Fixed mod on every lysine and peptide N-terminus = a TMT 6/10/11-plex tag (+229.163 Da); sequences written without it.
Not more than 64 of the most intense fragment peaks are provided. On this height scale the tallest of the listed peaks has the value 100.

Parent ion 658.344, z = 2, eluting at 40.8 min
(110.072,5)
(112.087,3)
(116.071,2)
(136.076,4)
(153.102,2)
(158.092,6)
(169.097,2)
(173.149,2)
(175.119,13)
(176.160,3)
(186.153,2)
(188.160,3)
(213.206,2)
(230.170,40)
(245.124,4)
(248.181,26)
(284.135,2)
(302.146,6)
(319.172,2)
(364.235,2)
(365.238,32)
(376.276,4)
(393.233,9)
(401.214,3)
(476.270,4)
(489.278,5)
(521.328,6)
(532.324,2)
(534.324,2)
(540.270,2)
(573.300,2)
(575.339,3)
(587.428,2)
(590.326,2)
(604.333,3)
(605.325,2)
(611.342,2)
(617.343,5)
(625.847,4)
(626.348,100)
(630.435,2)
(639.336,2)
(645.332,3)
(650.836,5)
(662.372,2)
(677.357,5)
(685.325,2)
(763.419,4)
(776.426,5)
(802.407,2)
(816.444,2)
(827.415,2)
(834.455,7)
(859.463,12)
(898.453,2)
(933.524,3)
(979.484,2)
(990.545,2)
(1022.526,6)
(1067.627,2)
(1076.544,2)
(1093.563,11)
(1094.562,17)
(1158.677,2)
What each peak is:
y1+ +R: 175.119
y3+ +GS: 319.172
y5+ +AV: 489.278
y6+ +T: 590.326
y7+ +S: 677.357
y8+ +V: 776.426
b1+ +Y: 393.233
b2+ +M(+15.99): 540.270
b3+ +V: 639.336
b5+ +ST: 827.415
b6+ +A: 898.453
y1-NH3+: 158.092
y2-NH3+: 245.124
y3-NH3+: 302.146
y4-NH3+: 401.214
y6-NH3+: 573.300
y9-CH4SO+: 859.463
b2-CH4SO+: 476.270
b3-CH4SO+: 575.339
b4-CH4SO+: 662.372
b5-CH4SO+: 763.419
b6-CH4SO+: 834.455
b7-CH4SO+: 933.524
b8-CH4SO+: 990.545
a1+: 365.238
a3+: 611.342
prec-CH4SO++: 626.348
immonium R-NH3: 112.087
immonium Y: 136.076
whole tag: 230.170
Assignment: YM(+15.99)VSTAVGSR
Conf.: very high
Alternatives: none in contention
Mods: oxidation on M2
Elemental formula: C53[13C]4H95N14[15N]O18S
Calculated monoisotopic mass: 1314.6805 Da
Matched intensity: 67%
Source protein: Supervillin (SVIL, A0A3Q2H421)
Protein positions: 1835-1844
Organism: Equus caballus

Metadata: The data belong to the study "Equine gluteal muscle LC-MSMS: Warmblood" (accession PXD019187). The sample was taken from Equus caballus. Snap-frozen gluteal muscle in RIPA buffer; FASP trypsin digest; C18 desalting; TMT10 labelling, pooled; OFFGEL fractionation into 12 fractions; EASY-nLC 1200 C18 nano-LC; Q Exactive HF-X, top 20 HCD. Conditions of this sample: strain: Warmblood; material: gluteus medius muscle; mixed groups: myofibrillar myopathy and control horses in one TMT10 set; extract: RIPA buffer protein extract, tryptic peptides. Digest: trypsin.